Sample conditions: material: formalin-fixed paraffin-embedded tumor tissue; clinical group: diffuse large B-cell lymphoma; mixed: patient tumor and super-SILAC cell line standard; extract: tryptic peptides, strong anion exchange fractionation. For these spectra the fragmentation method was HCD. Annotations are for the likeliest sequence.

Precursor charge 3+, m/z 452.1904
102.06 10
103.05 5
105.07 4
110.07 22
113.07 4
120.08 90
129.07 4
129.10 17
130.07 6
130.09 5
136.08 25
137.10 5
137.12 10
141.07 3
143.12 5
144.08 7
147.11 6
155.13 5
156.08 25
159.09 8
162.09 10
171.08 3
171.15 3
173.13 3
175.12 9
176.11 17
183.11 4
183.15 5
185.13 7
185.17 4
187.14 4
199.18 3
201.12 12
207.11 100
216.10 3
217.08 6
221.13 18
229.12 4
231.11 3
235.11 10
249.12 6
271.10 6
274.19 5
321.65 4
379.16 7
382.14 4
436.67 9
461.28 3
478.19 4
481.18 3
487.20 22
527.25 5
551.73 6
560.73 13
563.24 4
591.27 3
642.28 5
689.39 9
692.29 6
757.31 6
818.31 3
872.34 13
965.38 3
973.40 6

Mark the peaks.
156.08: y1; 271.10: y2; 527.25: y4; 642.28: y5; 321.65: y5²⁺; 757.31: y6; 379.16: y6²⁺; 872.34: y7; 436.67: y7²⁺; 973.40: y8; 487.20: y8²⁺; 560.73: y9²⁺; 235.11: b2; 382.14: y3-NH3; 478.19: y8-H2O²⁺; 551.73: y9-H2O²⁺; 207.11: a2; 217.08: int TD; 221.13: int FT-CO; 231.11: int FT-H2O; 249.12: int FT; 110.07: imm(H); 120.08: imm(F)

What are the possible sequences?
SFFTDDDKQDH
ID confidence: secure

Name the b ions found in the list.
b2.

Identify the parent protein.
Rho GDP-dissociation inhibitor 2 (ARHGDIB, P52566), residues 176 to 186.

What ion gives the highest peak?
m/z 207.11, ion a2, the first 2 residues (SF), charge 1+, minus CO.

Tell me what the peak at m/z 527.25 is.
The peak at m/z 527.25 is y4: the last 4 residues (KQDH), charge 1+.